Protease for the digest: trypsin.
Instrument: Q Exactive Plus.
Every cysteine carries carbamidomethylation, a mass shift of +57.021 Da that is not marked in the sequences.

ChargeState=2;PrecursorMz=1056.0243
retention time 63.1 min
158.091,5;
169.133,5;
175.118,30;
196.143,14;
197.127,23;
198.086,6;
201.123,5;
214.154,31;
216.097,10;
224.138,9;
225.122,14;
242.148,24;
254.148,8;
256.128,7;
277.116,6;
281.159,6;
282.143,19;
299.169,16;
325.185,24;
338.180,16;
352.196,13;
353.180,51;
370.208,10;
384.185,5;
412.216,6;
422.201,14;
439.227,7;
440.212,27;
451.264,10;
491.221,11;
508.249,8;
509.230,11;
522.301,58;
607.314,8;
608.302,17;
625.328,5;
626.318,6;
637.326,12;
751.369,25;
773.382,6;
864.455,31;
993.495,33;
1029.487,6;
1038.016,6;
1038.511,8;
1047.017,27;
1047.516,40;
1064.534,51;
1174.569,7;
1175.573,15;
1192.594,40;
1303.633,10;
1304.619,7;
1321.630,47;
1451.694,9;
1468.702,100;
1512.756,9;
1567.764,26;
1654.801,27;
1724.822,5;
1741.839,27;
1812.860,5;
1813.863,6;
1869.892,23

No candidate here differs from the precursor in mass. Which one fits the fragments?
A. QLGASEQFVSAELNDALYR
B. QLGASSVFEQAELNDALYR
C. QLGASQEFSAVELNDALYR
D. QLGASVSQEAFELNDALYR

Select B (QLGASSVFEQAELNDALYR). b and y ion matches: 17 for A, 21 for B, 15 for C and 16 for D.

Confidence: almost certain, 99%
Fragment ions: y1-NH3 = 158.09, y1 = 175.12, internal-GAS-H2O = 198.09, a2 = 214.15, internal-GAS = 216.10, b2-H2O = 224.14, b2-NH3 = 225.12, b2 = 242.15, internal-FE = 277.12, b3-H2O = 281.16, b3-NH3 = 282.14, b3 = 299.17, y2 = 338.18, b4-H2O = 352.20, b4-NH3 = 353.18, b4 = 370.21, b5-H2O = 439.23, b5-NH3 = 440.21, y3 = 451.26, y4 = 522.30, b7-H2O = 625.33, b7-NH3 = 626.32, y5 = 637.33, y6 = 751.37, b8-NH3 = 773.38, y7 = 864.46, y8 = 993.50, b10-H2O = 1029.49, p-H2O 2+ = 1047.02, b10 = 1047.52, y9 = 1064.53, y10-H2O = 1174.57, y10-NH3 = 1175.57, y10 = 1192.59, y11-H2O = 1303.63, y11-NH3 = 1304.62, y11 = 1321.63, y12 = 1468.70, y13 = 1567.76, y14 = 1654.80, y15-NH3 = 1724.82, y15 = 1741.84, y16 = 1812.86, y16 isotope = 1813.86, y17 = 1869.89